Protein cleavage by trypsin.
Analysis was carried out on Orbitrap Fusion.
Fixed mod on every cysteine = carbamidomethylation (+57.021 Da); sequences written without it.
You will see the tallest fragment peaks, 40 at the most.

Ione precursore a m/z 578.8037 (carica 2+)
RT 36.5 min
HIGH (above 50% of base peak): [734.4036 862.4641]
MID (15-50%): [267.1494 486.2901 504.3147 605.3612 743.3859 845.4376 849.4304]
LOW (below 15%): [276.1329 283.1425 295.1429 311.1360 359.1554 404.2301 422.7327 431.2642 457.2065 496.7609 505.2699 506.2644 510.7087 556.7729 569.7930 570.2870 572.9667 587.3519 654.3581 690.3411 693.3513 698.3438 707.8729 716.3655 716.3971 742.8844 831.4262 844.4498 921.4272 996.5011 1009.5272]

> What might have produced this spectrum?
FFQETPFLK - 99%

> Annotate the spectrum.
a2+ (267.1494), int. FQ (276.1329), b2+ (295.1429), int. QET (359.1554), y7-H2O++ (422.7327), y8-NH3++ (496.7609), y4+ (504.3147), y8++ (505.2699), precursor-H2O++ (569.7930), precursor-NH3++ (570.2870), y5-H2O+ (587.3519), y5+ (605.3612), y6-H2O+ (716.3971), y6+ (734.4036), y7-H2O+ (844.4498), y7-NH3+ (845.4376), y7+ (862.4641), y8+ (1009.5272)

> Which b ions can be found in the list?
b2.